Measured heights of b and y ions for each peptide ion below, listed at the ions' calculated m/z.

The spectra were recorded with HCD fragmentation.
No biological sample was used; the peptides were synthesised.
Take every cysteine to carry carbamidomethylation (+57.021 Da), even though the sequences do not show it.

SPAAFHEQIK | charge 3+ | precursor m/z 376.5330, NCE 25
1. m/z 147.113 h 1408 ion y1
2. m/z 185.092 h 1496 ion b2
3. m/z 256.129 h 249 ion b3
4. m/z 260.197 h 463 ion y2
5. m/z 306.150 h 92 ion b6++
6. m/z 327.682 h 1722 ion y5++
7. m/z 370.672 h 44 ion b7++
8. m/z 388.255 h 437 ion y3
9. m/z 401.216 h 2707 ion y6++
10. m/z 434.701 h 184 ion b8++
11. m/z 436.735 h 2918 ion y7++
12. m/z 472.253 h 9999 ion y8++
13. m/z 474.235 h 71 ion b5
14. m/z 491.243 h 23 ion b9++
15. m/z 517.298 h 1697 ion y4
16. m/z 520.780 h 4412 ion y9++
17. m/z 611.294 h 23 ion b6
18. m/z 654.357 h 1493 ion y5
19. m/z 740.336 h 41 ion b7
20. m/z 801.425 h 845 ion y6
21. m/z 868.395 h 72 ion b8
22. m/z 872.462 h 597 ion y7
23. m/z 943.500 h 366 ion y8

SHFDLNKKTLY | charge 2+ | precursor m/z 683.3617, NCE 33
1. m/z 182.081 h 1456 ion y1
2. m/z 225.098 h 9999 ion b2
3. m/z 295.165 h 725 ion y2
4. m/z 372.167 h 1805 ion b3
5. m/z 485.759 h 325 ion b8++
6. m/z 487.194 h 1637 ion b4
7. m/z 524.308 h 582 ion y4
8. m/z 536.283 h 1006 ion b9++
9. m/z 571.316 h 312 ion y9++
10. m/z 592.825 h 1227 ion b10++
11. m/z 600.278 h 661 ion b5
12. m/z 639.846 h 529 ion y10++
13. m/z 714.321 h 680 ion b6
14. m/z 842.416 h 330 ion b7
15. m/z 879.530 h 240 ion y7
16. m/z 970.510 h 286 ion b8
17. m/z 994.557 h 485 ion y8
18. m/z 1141.625 h 712 ion y9

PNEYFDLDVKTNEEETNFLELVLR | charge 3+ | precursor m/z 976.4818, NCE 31
1. m/z 175.119 h 6591 ion y1
2. m/z 212.103 h 9193 ion b2
3. m/z 288.203 h 3210 ion y2
4. m/z 341.146 h 9999 ion b3
5. m/z 387.271 h 1474 ion y3
6. m/z 500.355 h 2912 ion y4
7. m/z 504.209 h 5087 ion b4
8. m/z 629.398 h 4250 ion y5
9. m/z 651.277 h 1703 ion b5
10. m/z 742.482 h 3794 ion y6
11. m/z 766.304 h 1680 ion b6
12. m/z 889.551 h 3938 ion y7
13. m/z 917.981 h 4782 ion y15++
14. m/z 967.515 h 6235 ion y16++
15. m/z 994.415 h 2829 ion b8
16. m/z 1003.594 h 3645 ion y8
17. m/z 1025.029 h 1700 ion y17++
18. m/z 1081.571 h 2856 ion y18++
19. m/z 1093.482 h 1616 ion b18++
20. m/z 1093.484 h 1616 ion b9
21. m/z 1104.641 h 4968 ion y9
22. m/z 1139.084 h 3134 ion y19++
23. m/z 1212.618 h 4065 ion y20++
24. m/z 1233.684 h 3300 ion y10
25. m/z 1294.150 h 2822 ion y21++
26. m/z 1358.671 h 2534 ion y22++
27. m/z 1362.726 h 3689 ion y11
28. m/z 1415.693 h 2159 ion y23++
29. m/z 1491.769 h 1891 ion y12
30. m/z 1605.812 h 1816 ion y13
31. m/z 1706.859 h 3935 ion y14

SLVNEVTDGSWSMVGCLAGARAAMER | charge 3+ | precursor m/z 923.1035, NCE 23
1. m/z 175.119 h 1251 ion y1
2. m/z 201.123 h 2610 ion b2
3. m/z 300.192 h 847 ion b3
4. m/z 414.235 h 394 ion b4
5. m/z 543.277 h 1593 ion b5
6. m/z 631.808 h 641 ion y12++
7. m/z 642.346 h 1107 ion b6
8. m/z 746.863 h 490 ion y14++
9. m/z 790.379 h 1348 ion y15++
10. m/z 858.420 h 560 ion b8
11. m/z 883.418 h 2263 ion y16++
12. m/z 915.442 h 679 ion b9
13. m/z 926.934 h 963 ion y17++
14. m/z 955.445 h 3752 ion y18++
15. m/z 1002.474 h 441 ion b10
16. m/z 1012.959 h 3203 ion y19++
17. m/z 1063.482 h 9999 ion y20++
18. m/z 1113.017 h 3913 ion y21++
19. m/z 1177.538 h 1698 ion y22++
20. m/z 1205.588 h 410 ion y11
21. m/z 1234.559 h 3525 ion y23++
22. m/z 1284.094 h 718 ion y24++

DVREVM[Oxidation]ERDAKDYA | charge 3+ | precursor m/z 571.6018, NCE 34
1. m/z 215.103 h 522 ion b2
2. m/z 253.118 h 5024 ion y2
3. m/z 368.145 h 242 ion y3
4. m/z 371.204 h 481 ion b3
5. m/z 419.706 h 369 ion y7++
6. m/z 496.240 h 518 ion y4
7. m/z 500.246 h 1121 ion b4
8. m/z 516.251 h 906 ion b8++
9. m/z 567.277 h 512 ion y5
10. m/z 573.764 h 2685 ion b9++
11. m/z 599.315 h 881 ion b5
12. m/z 607.280 h 301 ion y10++
13. m/z 609.283 h 1114 ion b10++
14. m/z 673.330 h 7294 ion b11++
15. m/z 730.844 h 9999 ion b12++
16. m/z 746.350 h 405 ion b6
17. m/z 812.375 h 299 ion b13++
18. m/z 875.393 h 284 ion b7

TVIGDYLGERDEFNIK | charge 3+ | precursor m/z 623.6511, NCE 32
1. m/z 147.113 h 1728 ion y1
2. m/z 201.123 h 5161 ion b2
3. m/z 260.197 h 965 ion y2
4. m/z 314.207 h 173 ion b3
5. m/z 374.240 h 508 ion y3
6. m/z 521.308 h 513 ion y4
7. m/z 554.275 h 391 ion y9++
8. m/z 610.817 h 425 ion y10++
9. m/z 650.351 h 450 ion y5
10. m/z 692.349 h 2595 ion y11++
11. m/z 748.357 h 140 ion b13++
12. m/z 749.862 h 1005 ion y12++
13. m/z 765.378 h 106 ion y6
14. m/z 778.373 h 6835 ion y13++
15. m/z 834.915 h 9999 ion y14++
16. m/z 884.449 h 107 ion y15++
17. m/z 921.479 h 158 ion y7
18. m/z 1050.521 h 87 ion y8
19. m/z 1107.543 h 704 ion y9
20. m/z 1220.627 h 233 ion y10
21. m/z 1383.690 h 157 ion y11
22. m/z 1495.706 h 259 ion b13
23. m/z 1555.739 h 145 ion y13

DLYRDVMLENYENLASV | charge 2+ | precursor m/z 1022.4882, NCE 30
1. m/z 118.086 h 391 ion y1
2. m/z 205.118 h 3462 ion y2
3. m/z 229.118 h 648 ion b2
4. m/z 276.155 h 644 ion y3
5. m/z 389.239 h 353 ion y4
6. m/z 503.282 h 209 ion y5
7. m/z 503.755 h 579 ion b8++
8. m/z 548.283 h 1383 ion b4
9. m/z 568.276 h 956 ion b9++
10. m/z 625.298 h 1388 ion b10++
11. m/z 663.310 h 2666 ion b5
12. m/z 706.829 h 3479 ion b11++
13. m/z 762.378 h 5624 ion b6
14. m/z 771.351 h 737 ion b12++
15. m/z 828.372 h 812 ion b13++
16. m/z 884.914 h 5131 ion b14++
17. m/z 893.419 h 9545 ion b7
18. m/z 1006.503 h 9999 ion b8
19. m/z 1135.545 h 9599 ion b9
20. m/z 1249.588 h 7104 ion b10
21. m/z 1412.651 h 2450 ion b11
22. m/z 1541.694 h 3376 ion b12
23. m/z 1655.737 h 2646 ion b13
24. m/z 1768.821 h 229 ion b14
25. m/z 1839.858 h 349 ion b15